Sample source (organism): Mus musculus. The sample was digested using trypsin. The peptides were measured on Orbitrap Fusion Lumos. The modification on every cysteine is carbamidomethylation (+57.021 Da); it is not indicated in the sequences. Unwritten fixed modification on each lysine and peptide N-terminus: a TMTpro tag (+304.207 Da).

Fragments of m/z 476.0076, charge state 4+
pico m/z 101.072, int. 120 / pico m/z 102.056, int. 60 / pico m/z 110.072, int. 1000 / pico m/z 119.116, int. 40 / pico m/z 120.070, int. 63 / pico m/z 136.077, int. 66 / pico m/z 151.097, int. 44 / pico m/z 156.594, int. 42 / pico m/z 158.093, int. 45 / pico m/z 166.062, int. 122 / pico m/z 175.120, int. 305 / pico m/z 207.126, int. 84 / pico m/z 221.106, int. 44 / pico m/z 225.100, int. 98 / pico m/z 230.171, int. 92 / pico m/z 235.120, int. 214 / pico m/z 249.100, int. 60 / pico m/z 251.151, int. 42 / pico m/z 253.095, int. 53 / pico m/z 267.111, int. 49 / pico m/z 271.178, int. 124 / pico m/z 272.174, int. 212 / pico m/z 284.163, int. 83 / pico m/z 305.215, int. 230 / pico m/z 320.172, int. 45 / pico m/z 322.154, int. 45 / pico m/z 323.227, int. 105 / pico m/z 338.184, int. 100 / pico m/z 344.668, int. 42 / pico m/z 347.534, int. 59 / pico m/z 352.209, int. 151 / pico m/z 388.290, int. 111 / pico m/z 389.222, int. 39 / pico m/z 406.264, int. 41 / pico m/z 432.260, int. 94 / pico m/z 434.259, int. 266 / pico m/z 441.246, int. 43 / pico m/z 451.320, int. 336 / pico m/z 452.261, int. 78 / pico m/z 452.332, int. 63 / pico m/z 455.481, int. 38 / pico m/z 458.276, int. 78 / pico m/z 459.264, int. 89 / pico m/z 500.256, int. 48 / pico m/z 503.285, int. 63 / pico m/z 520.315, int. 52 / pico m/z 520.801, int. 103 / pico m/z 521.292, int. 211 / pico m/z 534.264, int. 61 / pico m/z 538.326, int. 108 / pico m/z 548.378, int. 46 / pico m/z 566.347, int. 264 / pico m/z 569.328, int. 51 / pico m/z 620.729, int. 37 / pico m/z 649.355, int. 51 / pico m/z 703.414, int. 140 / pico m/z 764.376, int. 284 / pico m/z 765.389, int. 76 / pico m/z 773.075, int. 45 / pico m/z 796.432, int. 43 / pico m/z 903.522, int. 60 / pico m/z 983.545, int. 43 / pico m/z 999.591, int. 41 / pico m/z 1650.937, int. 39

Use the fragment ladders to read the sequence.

A neutral mass of 1900.001 Da follows from the precursor at m/z 476.0076 with charge 4+.

y series read C-terminus first; origin at water plus a proton (19.018):
y1 451.320: +432.302 = K(+304.21)
y2 566.347: +115.027 = D
y3 703.414: +137.067 = H
y5 903.522: +200.108 = perhaps L/I + S, or T + V (order unknown)
Subtracting the last y ion from MH+: 997.49 = a gap, not read here

The b ladder begins at 1.007 (a proton) and is read from the N-terminus:
b1 434.259: +433.252 = E with the terminal +304.21
b2 521.292: +87.033 = S
b3 649.355: +128.063 = Q
b4 764.376: +115.021 = D

Joining the ladders at b 764.376 and y 903.522: 234.12 = perhaps A + Y, or F + S, or H + P (order unknown)

That gives ESQD(234.12 Da)(200.108 Da)HDK; these steps do not settle the rest.

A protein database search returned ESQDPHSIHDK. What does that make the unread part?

PH accounts for the 234.12 gap (calc. 234.112).
SI accounts for the 200.108 gap (calc. 200.116).
The whole peptide comes to 1899.994 Da, against 1900.001 measured.

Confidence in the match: 0.99
Ion assignments:
ion	m/z
Imm-Q	101.072
Imm-E	102.056
Imm-H	110.072
int PH-CO	207.126
int HS	225.100
int PH	235.120
int IH	251.151
int HD	253.095
tag ion	305.215
int HSI-H2O	320.172
int PHS	322.154
int HSI	338.184
y6(3+)	347.534
y3(2+)	352.209
a1	406.264
b1	434.259
y1	451.320
y5(2+)	452.261
b2-H2O	503.285
y6(2+)	520.801
b2	521.292
b7-H2O(2+)	534.264
y2	566.347
y7(2+)	569.328
b3	649.355
y3	703.414
b4	764.376
y5	903.522